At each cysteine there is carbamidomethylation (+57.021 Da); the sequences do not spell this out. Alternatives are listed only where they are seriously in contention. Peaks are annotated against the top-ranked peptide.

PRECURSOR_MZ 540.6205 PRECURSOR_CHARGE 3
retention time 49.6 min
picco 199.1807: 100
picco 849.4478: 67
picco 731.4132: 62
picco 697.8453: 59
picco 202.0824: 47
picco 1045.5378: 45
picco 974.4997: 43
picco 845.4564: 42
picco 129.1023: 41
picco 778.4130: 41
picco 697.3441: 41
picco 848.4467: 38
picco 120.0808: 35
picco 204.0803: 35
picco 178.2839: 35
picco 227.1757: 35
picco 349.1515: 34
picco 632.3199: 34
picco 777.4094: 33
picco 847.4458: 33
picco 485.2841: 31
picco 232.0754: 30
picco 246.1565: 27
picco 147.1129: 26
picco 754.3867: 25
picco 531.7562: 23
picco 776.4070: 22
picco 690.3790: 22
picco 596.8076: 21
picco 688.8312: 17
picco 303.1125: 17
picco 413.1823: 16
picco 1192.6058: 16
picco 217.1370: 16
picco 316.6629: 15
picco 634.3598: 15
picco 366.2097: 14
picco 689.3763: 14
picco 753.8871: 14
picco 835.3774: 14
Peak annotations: 199.1807: a2+, 731.4132: y6+, 697.8453: y12++ isotope, 202.0824: int. SN, 1045.5378: y9+, 974.4997: y8+, 845.4564: y7+, 129.1023: y1-H2O+, 697.3441: y12++, 120.0808: F immonium, 227.1757: b2+, 349.1515: int. SNF, 147.1129: y1+, 754.3867: y13++ isotope, 596.8076: y10++, 688.8312: y12-NH3++, 1192.6058: y10+, 634.3598: y5+, 366.2097: y6++, 753.8871: y13++
Putative peptide: ILSNFAENPDMLKK
Reliability: 99%
Runners-up: none
Elemental formula: C72H118N18O22S; Monoisotopic mass: 1618.8389 Da; Error: +0.5 ppm; Explained intensity: 57%; Bonds covered: 9 of 13; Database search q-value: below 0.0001; Species: Homo sapiens

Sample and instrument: Organism(s): Homo sapiens. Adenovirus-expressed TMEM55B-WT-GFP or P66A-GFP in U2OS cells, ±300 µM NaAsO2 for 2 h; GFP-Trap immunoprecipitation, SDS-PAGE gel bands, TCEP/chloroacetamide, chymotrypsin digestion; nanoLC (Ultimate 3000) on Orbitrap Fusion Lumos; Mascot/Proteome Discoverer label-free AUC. Experimental condition: strain: U2OS; material: cells; genotype: overexpression of TMEM55B-GFP; extract: GFP immunoprecipitation, gel bands. Spectra from Orbitrap Fusion Lumos, fragmentation method HCD.